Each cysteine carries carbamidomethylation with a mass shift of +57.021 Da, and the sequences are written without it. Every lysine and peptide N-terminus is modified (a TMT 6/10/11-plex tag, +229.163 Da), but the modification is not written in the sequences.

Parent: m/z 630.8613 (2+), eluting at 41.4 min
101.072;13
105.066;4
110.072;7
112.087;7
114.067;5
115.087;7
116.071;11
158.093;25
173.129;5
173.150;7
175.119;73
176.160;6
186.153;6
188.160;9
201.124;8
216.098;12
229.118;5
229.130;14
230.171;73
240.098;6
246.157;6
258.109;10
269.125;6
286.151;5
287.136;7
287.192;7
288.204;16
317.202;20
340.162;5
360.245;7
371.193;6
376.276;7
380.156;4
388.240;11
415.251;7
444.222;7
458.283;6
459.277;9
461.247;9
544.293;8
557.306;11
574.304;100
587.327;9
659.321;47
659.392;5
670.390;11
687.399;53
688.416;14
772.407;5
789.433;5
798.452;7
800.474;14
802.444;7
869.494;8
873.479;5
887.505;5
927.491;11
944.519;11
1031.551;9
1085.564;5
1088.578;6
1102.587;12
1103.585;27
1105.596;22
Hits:
1. SAADLISQAR, firm
Theoretical neutral mass: 1259.7037 Da | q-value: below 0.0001 | Observed mass: 1259.708 Da | Order taken from the database: none
Identified fragments: imm Q at 101.072, imm R-NH3 at 112.087, y1-NH3 at 158.093, internal IS-CO at 173.129, y1 at 175.119, internal IS at 201.124, internal SQ at 216.098, internal DL at 229.118, y2-NH3 at 229.130, cleaved tag at 230.171, y2 at 246.157, internal AAD at 258.109, internal SQA-H2O at 269.125, internal SQA at 287.136, b1 at 317.202, a2 at 360.245, internal AADL at 371.193, b2 at 388.240, y4-NH3 at 444.222, b3 at 459.277, y4 at 461.247, y5-NH3 at 557.306, b4 at 574.304, y6-NH3 at 670.390, b6 at 800.474, y7 at 802.444, b7-H2O at 869.494, y8 at 873.479, b7 at 887.505, y9-NH3 at 927.491, y9 at 944.519

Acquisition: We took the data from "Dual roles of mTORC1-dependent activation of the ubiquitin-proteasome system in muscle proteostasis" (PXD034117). The biological material was derived from Mus musculus. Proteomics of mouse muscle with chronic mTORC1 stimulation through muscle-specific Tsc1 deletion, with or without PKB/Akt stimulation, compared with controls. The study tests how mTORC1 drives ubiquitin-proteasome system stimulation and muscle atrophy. Enzyme: trypsin. The spectra were recorded on Q Exactive HF.